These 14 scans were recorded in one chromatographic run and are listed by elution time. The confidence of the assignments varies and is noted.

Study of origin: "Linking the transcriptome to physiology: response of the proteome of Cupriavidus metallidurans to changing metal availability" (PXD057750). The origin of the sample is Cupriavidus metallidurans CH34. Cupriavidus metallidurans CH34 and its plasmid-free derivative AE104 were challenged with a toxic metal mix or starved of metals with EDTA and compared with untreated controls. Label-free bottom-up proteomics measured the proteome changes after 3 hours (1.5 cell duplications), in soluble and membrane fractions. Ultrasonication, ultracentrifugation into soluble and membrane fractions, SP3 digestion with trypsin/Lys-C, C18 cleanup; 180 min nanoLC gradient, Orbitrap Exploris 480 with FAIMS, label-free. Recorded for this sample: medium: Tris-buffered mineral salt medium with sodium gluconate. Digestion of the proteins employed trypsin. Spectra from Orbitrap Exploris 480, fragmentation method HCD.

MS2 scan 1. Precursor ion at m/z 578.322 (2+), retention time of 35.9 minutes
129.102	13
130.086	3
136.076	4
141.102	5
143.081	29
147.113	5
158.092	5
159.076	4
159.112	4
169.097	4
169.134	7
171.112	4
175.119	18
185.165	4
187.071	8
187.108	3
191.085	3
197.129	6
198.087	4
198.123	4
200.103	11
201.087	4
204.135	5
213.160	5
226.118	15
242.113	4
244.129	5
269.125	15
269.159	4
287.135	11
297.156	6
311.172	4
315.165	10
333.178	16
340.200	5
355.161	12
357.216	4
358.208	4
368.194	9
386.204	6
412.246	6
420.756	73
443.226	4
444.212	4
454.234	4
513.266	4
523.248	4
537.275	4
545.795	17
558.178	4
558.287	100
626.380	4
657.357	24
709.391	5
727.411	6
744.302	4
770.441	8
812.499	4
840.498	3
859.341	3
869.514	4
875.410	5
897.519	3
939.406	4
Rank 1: AAGSVIVPQE[Carbamidomethyl]K (confidence 65%); alternatively AAGSVIVPQEK[Carbamidomethyl] (confidence 10%); alternatively other (confidence 25%)
Peak annotations under the best match: y(1)-H2O (129.102) | y(1)-NH3 (130.086) | b(2) (143.081) | y(1) (147.113) | int SV-CO (159.112) | int SV-H2O (169.097) | int VP-CO (169.134) | int VI-CO (185.165) | int SV (187.108) | int VP (197.129) | int PQ-CO (198.123) | b(3) (200.103) | int VI (213.160) | int PQ (226.118) | int GSV (244.129) | b(4)-H2O (269.125) | b(4) (287.135) | y(2)-H2O (315.165) | y(2) (333.178) | int GSVI (357.216) | a(5) (358.208) | b(5)-H2O (368.194) | b(5) (386.204) | y(3)-H2O (443.226) | y(3)-NH3 (444.212) | y(4) (558.287) | y(5) (657.357) | y(6) (770.441) | y(7) (869.514)

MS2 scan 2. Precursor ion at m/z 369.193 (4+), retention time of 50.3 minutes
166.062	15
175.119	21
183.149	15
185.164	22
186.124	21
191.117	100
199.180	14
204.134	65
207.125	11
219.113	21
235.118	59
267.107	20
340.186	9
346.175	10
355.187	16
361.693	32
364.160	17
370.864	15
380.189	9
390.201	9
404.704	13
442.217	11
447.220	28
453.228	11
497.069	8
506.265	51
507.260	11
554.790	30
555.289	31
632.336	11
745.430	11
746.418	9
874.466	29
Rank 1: FAFPHEIK[Carbamidomethyl]GADGK (confidence 75%); alternatively other (confidence 25%)
Peak annotations: y(2)-H2O (186.124) | a(2) (191.117) | y(2) (204.134) | int PH-CO (207.125) | b(2) (219.113) | int PH (235.118) | int HE (267.107) | int PHE (364.160) | y(4) (390.201) | y(5) (447.220) | int AFPH (453.228) | y(9)++ (506.265) | y(10)++ (554.790) | y(10)++ 13C (555.289) | y(6) (632.336) | y(8) (874.466)

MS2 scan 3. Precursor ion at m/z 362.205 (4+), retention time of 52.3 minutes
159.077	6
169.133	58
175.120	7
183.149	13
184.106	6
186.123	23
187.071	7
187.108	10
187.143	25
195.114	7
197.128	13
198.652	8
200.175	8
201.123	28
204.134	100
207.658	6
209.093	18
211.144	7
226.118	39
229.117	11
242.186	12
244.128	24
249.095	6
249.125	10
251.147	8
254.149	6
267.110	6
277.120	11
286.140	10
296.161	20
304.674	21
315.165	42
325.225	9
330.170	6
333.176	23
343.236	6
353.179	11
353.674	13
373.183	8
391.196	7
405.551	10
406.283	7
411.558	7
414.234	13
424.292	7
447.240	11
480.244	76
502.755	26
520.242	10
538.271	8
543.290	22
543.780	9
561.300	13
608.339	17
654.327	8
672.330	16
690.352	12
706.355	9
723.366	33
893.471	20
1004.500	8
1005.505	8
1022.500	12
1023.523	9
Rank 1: T[Dehydrated]LKVEGIDKFEGK (confidence 80%); alternatively TLKVE[Dehydrated]GIDKFEGK (confidence 5%); alternatively other (confidence 15%)
From protein: Ferredoxin--NADP reductase 2 (Rmet_2452, Q1LKJ7)
Organism: Cupriavidus metallidurans
Peak annotations under the best match: int EG-CO (159.077) | a(2) (169.133) | y(2)-H2O (186.123) | int EG (187.071) | y(2)-NH3 (187.108) | b(2) (197.128) | int VE-CO (201.123) | y(2) (204.134) | int VE (229.117) | int LK (242.186) | int DK (244.128) | int FE-CO (249.125) | int FE (277.120) | int VEG (286.140) | y(5)-NH3++ (296.161) | y(5)++ (304.674) | y(3)-H2O (315.165) | b(3) (325.225) | y(3) (333.176) | y(6)-H2O++ (353.179) | y(6)-NH3++ (353.674) | int DKF (391.196) | b(4)-H2O (406.283) | int KVEG (414.234) | b(4) (424.292) | y(8)++ (447.240) | y(4) (480.244) | y(9)-H2O++ (502.755) | int DKFE (520.242) | y(10)++ (561.300) | y(5) (608.339) | y(6) (723.366) | y(8) (893.471) | y(9)-H2O (1004.500) | y(9)-H2O 13C (1005.505)

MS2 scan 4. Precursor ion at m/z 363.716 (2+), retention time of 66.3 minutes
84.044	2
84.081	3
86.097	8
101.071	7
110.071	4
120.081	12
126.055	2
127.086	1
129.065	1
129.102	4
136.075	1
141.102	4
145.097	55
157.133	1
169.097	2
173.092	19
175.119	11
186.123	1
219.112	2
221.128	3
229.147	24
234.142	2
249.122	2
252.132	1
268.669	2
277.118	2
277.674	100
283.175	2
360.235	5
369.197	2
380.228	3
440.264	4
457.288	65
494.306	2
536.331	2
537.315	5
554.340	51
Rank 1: TAPPGKR (confidence 95%)
Modified residues: none
Monoisotopic mass: 725.4184 Da
Bond coverage: 4 of 6
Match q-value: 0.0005
From protein: Succinate--CoA ligase [ADP-forming] subunit alpha (sucD, Q1LR70)
Organism: Cupriavidus metallidurans
Peak annotations: immonium K-NH3 (84.081) | int AP-CO (141.102) | a(2) (145.097) | int AP (169.097) | b(2) (173.092) | y(1) (175.119) | int GK (186.123) | y(4)++ (229.147) | b(3)-H2O (252.132) | y(5)++ (277.674) | int PGK (283.175) | y(3) (360.235) | int PPGK (380.228) | y(4)-NH3 (440.264) | y(4) (457.288) | y(5)-NH3 (537.315) | y(5) (554.340)

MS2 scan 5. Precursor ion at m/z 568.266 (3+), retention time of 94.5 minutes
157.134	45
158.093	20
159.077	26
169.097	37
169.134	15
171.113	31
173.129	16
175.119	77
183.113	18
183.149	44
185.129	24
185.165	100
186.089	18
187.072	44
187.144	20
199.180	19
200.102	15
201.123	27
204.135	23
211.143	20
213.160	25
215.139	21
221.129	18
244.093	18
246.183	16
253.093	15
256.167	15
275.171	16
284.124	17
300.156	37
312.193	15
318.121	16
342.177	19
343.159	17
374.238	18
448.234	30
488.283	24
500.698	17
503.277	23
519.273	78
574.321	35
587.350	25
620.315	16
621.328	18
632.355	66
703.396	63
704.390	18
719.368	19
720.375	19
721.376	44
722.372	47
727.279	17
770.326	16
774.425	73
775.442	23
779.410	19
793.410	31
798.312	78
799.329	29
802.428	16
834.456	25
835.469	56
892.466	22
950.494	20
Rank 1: GMHNATN[Deamidated]AMAALALC[Carbamidomethyl]R (confidence 55%); alternatively GMHN[Deamidated]ATNAMAALALC[Carbamidomethyl]R (confidence 40%)
From protein: UDP-N-acetylmuramoylalanine--D-glutamate ligase (murD, Q1LIM4)
Organism: Cupriavidus metallidurans
Peak annotations under the best match: y(1)-NH3 (158.093) | y(1) (175.119) | int AAL (256.167) | y(2)-NH3 (318.121) | y(3) (448.234) | b(10)++ (500.698) | y(4) (519.273) | y(5) (632.355) | y(6) (703.396) | b(7) (727.279) | a(8) (770.326) | y(7) (774.425) | b(8) (798.312)

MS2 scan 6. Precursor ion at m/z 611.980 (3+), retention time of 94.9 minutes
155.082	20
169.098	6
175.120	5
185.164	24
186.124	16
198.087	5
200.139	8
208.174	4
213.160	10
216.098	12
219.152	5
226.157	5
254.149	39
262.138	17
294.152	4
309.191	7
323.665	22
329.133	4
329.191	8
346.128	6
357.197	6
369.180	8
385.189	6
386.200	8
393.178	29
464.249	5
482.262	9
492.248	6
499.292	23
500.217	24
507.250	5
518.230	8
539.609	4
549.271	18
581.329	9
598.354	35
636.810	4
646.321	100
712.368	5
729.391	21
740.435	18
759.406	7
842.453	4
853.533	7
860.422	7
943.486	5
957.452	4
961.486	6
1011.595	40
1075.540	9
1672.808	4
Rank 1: AEK[Carbamidomethyl]LVMMTNIPGVMDK (confidence 45%); alternatively [Carbamidomethyl]-AEKLVMMTNIPGVMDK (confidence 25%); alternatively other (confidence 30%)
Peak annotations under the best match: int PG (155.082) | int LV-CO (185.164) | int TN-H2O (198.087) | int LV (213.160) | int TN (216.098) | int PGV (254.149) | y(2) (262.138) | y(6)++ (323.665) | b(3)-NH3 (369.180) | int PGVM (385.189) | b(3) (386.200) | y(3) (393.178) | b(4)-NH3 (482.262) | y(4) (492.248) | b(4) (499.292) | int PGVMD (500.217) | y(5) (549.271) | b(5)-NH3 (581.329) | b(5) (598.354) | y(6) (646.321) | b(6)-NH3 (712.368) | b(6) (729.391) | y(7) (759.406) | b(7) (860.422) | b(8)-H2O (943.486) | y(9)-NH3 (957.452) | b(8) (961.486) | b(9) (1075.540)

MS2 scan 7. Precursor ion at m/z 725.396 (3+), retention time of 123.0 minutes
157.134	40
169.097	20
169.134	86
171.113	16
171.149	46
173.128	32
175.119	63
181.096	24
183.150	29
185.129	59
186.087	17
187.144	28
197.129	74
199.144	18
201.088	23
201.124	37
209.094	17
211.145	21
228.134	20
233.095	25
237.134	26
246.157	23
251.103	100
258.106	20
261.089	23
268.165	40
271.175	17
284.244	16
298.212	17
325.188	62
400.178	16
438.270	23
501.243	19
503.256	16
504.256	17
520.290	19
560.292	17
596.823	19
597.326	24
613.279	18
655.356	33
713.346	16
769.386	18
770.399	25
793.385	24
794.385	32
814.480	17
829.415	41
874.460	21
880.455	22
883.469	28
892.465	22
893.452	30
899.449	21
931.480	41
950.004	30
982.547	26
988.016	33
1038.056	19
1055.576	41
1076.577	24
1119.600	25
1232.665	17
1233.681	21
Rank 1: RATGSNLEIIHVIDYGFLR (confidence 90%)
Modified residues: none
Monoisotopic mass: 2173.1644 Da
Bond coverage: 7 of 18
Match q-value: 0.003
From protein: Universal stress protein (uspA9, Q1LF16)
Organism: Cupriavidus metallidurans
Peak annotations: y(1) (175.119) | y(2)-NH3 (271.175) | y(9)++ (560.292) | b(11)++ (596.823) | b(11)++ 13C (597.326) | y(5) (655.356) | b(8) (829.415) | y(7) (883.469) | y(8) (982.547) | b(10) (1055.576) | y(9) (1119.600) | y(10) (1232.665)

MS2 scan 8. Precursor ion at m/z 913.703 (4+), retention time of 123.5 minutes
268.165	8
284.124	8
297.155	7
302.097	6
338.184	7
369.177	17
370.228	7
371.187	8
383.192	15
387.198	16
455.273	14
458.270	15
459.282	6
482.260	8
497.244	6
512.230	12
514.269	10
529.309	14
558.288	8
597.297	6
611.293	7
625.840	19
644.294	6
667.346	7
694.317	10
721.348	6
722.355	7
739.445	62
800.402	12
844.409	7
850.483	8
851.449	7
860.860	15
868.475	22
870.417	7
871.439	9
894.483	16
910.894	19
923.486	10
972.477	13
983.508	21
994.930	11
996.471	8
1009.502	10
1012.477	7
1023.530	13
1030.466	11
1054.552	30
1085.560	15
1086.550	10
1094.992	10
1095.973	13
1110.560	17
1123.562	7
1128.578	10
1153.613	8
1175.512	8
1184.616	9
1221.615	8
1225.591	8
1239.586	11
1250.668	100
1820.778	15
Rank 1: AGVARPDGGIDTEM[Oxidation]FGDDPAAELVPVADEPIAPVSR selected as M+1 (confidence 90%)
Modified residues: oxidation on M14
Monoisotopic mass: 3649.7570 Da
Bond coverage: 18 of 35
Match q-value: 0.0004
From protein: RNA polymerase sigma factor RpoS (rpoS, Q1LLI2)
Organism: Cupriavidus metallidurans
Peak annotations: int PVA (268.165) | int DPA (284.124) | int PAAE (369.177) | y(7)++ (370.228) | int PVAD (383.192) | b(5) (455.273) | y(4) (458.270) | int PAAEL (482.260) | y(5) (529.309) | b(13)-H2O++ (611.293) | y(12)++ (625.840) | b(7) (667.346) | y(7) (739.445) | y(8)-H2O (850.483) | y(8)-NH3 (851.449) | y(8) (868.475) | b(10) (894.483) | b(18)++ (910.894) | y(9) (983.508) | b(20)++ (994.930) | b(11) (1009.502) | b(21)++ (1030.466) | y(10) (1054.552) | b(22)++ (1094.992) | b(12) (1110.560) | y(11) (1153.613) | b(13) (1239.586) | y(12) (1250.668) | b(18) (1820.778)

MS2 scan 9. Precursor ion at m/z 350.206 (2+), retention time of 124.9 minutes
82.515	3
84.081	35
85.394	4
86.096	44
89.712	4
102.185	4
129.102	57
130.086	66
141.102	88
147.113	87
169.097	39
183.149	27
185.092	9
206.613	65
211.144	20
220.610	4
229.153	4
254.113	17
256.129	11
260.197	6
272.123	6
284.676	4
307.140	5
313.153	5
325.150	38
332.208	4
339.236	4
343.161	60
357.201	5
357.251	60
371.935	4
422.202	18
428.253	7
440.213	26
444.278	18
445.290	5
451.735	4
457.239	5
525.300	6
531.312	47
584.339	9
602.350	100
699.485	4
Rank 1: PASSPIK (confidence 99%)
Modified residues: none
Monoisotopic mass: 698.3963 Da
Bond coverage: 6 of 6
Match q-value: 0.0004
From protein: Periplasmic tricarboxylate binding receptor (TctC) (tctC, Q1LHF5)
Organism: Cupriavidus metallidurans
Peak annotations: immonium K-NH3 (84.081) | immonium L/I (86.096) | y(1)-H2O (129.102) | y(1)-NH3 (130.086) | a(2) (141.102) | y(1) (147.113) | b(2) (169.097) | int PI-CO (183.149) | int SP (185.092) | int PI (211.144) | int SSP-H2O (254.113) | b(3) (256.129) | y(2) (260.197) | int SSP (272.123) | b(4)-H2O (325.150) | y(3)-H2O (339.236) | b(4) (343.161) | y(3) (357.251) | b(5)-H2O (422.202) | b(5) (440.213) | y(4) (444.278) | y(5) (531.312) | y(6)-H2O (584.339) | y(6) (602.350)

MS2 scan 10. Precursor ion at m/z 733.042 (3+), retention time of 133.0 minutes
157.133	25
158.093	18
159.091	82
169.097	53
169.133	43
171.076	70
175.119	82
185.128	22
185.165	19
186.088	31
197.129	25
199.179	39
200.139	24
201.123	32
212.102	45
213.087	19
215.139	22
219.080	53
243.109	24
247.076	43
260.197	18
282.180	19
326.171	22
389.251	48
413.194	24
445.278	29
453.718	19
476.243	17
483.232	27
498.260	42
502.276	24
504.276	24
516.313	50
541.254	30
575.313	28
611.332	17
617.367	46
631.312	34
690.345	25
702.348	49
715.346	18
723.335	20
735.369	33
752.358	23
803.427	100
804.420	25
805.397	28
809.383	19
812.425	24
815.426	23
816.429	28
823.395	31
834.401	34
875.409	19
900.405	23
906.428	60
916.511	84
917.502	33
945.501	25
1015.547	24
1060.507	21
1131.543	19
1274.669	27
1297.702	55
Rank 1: N[Deamidated]MIGAFHQPNAVIADIDTLR (confidence 90%)
Modified residues: deamidation on N1
Monoisotopic mass: 2196.0997 Da
Bond coverage: 8 of 19
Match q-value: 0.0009
From protein: 3-dehydroquinate synthase (aroB, Q1LI88)
Organism: Cupriavidus metallidurans
Peak annotations: y(1)-NH3 (158.093) | y(1) (175.119) | a(2) (219.080) | b(2) (247.076) | y(3) (389.251) | int FHQ (413.194) | y(4) (504.276) | y(5) (617.367) | y(7) (803.427) | b(8) (900.405) | y(8) (916.511) | y(12) (1297.702)

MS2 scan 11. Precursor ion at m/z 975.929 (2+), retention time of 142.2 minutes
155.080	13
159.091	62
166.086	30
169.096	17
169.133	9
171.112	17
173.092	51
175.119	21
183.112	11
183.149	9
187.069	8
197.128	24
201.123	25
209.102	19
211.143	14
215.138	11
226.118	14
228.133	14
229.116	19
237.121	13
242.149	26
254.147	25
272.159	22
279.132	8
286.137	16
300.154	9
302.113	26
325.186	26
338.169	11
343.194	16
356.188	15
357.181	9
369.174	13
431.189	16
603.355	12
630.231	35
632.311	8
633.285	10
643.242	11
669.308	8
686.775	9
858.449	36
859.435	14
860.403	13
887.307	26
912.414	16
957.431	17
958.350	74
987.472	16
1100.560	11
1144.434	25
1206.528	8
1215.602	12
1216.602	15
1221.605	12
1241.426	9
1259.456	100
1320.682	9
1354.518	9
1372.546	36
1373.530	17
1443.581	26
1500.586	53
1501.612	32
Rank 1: AHGFDDEDAWDIAGITAF (confidence 99%)
Modified residues: none
Monoisotopic mass: 1949.8432 Da
Bond coverage: 12 of 17
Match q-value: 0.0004
From protein: Alkylhydroperoxidase AhpD core:Uncharacterized peroxidase-related protein (Rmet_0758, Q1LQD2)
Organism: Cupriavidus metallidurans
Peak annotations: int TA-H2O (155.080) | immonium W (159.091) | y(1) (166.086) | int GI (171.112) | int TA (173.092) | int DA (187.069) | int IT-H2O (197.128) | int DI-CO (201.123) | b(2) (209.102) | int IT (215.138) | int DI (229.116) | y(2) (237.121) | int IAG (242.149) | int GIT-H2O (254.147) | int GIT (272.159) | int DIA (300.154) | int WD (302.113) | y(3) (338.169) | int AGIT (343.194) | b(11)++ (630.231) | b(6) (643.242) | b(12)++ (686.775) | b(8) (887.307) | b(9) (958.350) | b(10) (1144.434) | b(11)-H2O (1241.426) | b(11) (1259.456) | b(12)-H2O (1354.518) | b(12) (1372.546) | b(13) (1443.581) | b(14) (1500.586)

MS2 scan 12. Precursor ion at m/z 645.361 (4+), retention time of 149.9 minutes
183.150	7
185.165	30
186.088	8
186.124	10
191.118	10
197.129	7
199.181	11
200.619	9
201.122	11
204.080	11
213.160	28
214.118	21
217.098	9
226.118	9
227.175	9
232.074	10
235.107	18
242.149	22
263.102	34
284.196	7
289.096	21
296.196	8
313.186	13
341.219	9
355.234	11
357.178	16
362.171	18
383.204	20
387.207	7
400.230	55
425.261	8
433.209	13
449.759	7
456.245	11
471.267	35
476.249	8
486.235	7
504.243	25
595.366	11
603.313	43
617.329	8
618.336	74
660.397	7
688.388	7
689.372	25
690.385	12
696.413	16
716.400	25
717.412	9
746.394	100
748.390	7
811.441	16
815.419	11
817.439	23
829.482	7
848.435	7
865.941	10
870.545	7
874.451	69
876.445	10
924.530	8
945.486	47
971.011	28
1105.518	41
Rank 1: VLVNVLPLTPETQDIIDTGLLHR plus a sodium ion in place of a proton (+21.982 Da), site not determined (confidence 40%); alternatively other (confidence 60%)
Peak annotations: a(2) (185.165) | b(2) (213.160) | y(3) (425.261) | y(5) (595.366) | y(6) (696.413) | y(7) (811.441) | y(14)++ (815.419) | y(15)++ (865.941) | y(8) (924.530) | y(17)++ (971.011)

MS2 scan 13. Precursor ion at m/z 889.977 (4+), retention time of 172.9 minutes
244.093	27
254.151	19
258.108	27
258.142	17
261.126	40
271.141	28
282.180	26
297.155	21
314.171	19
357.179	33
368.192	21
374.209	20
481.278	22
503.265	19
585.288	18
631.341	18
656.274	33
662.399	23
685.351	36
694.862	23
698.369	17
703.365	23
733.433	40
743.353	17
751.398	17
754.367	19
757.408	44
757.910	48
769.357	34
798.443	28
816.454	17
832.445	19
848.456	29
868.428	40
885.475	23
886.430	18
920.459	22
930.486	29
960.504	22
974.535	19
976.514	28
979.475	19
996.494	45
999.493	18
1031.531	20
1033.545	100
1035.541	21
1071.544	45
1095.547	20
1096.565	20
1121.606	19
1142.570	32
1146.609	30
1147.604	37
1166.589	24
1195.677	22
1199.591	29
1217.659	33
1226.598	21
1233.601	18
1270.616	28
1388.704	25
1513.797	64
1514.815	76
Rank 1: M[Oxidation]LIETVLNTDGVTLAGALDVPGAAALGQDAGLFLGR selected as M+1 (confidence 90%)
Modified residues: oxidation on M1
Monoisotopic mass: 3554.8654 Da
Bond coverage: 14 of 35
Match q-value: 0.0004
From protein: 4-hydroxy-tetrahydrodipicolinate reductase (dapB, Q1LJ29)
Organism: Cupriavidus metallidurans
Peak annotations: int DAG (244.093) | int GVT (258.142) | b(2) (261.126) | int PGAA (297.155) | int PGAAA (368.192) | b(3) (374.209) | int PGAAAL (481.278) | y(6) (662.399) | b(6)-H2O (685.351) | b(6) (703.365) | y(7) (733.433) | y(16)++ (757.408) | y(16)++ 13C (757.910) | b(7)-H2O (798.443) | b(7) (816.454) | y(8) (848.456) | precursor-NH3++++ (885.475) | b(8) (930.486) | y(9) (976.514) | b(9) (1031.531) | y(10) (1033.545) | y(11) (1146.609) | y(11) 13C (1147.604) | y(12) (1217.659) | y(16) (1513.797)

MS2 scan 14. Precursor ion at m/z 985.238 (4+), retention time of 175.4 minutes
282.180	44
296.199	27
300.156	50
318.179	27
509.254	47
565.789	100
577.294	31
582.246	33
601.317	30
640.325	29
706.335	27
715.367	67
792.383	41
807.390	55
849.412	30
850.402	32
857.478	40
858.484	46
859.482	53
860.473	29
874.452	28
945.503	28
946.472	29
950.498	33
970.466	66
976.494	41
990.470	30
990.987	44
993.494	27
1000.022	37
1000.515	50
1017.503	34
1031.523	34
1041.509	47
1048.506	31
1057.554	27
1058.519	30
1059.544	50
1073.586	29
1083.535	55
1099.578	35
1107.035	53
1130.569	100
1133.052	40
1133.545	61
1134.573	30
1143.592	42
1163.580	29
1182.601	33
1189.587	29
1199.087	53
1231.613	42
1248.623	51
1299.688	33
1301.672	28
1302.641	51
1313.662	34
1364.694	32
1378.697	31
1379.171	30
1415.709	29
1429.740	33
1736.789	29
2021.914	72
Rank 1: LGC[Carbamidomethyl]NHPIGPLALADMIGLDTMLAVMEVLYTEFADPK plus a sodium ion in place of a proton (+21.982 Da), site not determined (confidence 90%)
From protein: 3-hydroxybutyryl-CoA dehydrogenase (hbdA, Q1LRX8)
Organism: Cupriavidus metallidurans
Peak annotations: int PLA (282.180) | int LAD (300.156) | b(11)++ (565.789) | y(5) (577.294) | b(5) (582.246) | y(6) (706.335) | b(14)++ (715.367) | b(7) (792.383) | y(7) (807.390) | b(8) (849.412) | b(9) (946.472) | y(8) (970.466) | b(19)++ (990.987) | b(20)++ (1041.509) | b(10) (1059.544) | y(9) (1083.535) | b(21)++ (1107.035) | b(11) (1130.569) | y(20)++ (1133.052) | y(20)++ 13C (1133.545) | b(22)++ (1163.580) | y(10) (1182.601) | y(21)++ (1189.587) | b(23)++ (1199.087) | b(24)++ (1248.623) | b(14) (1429.740)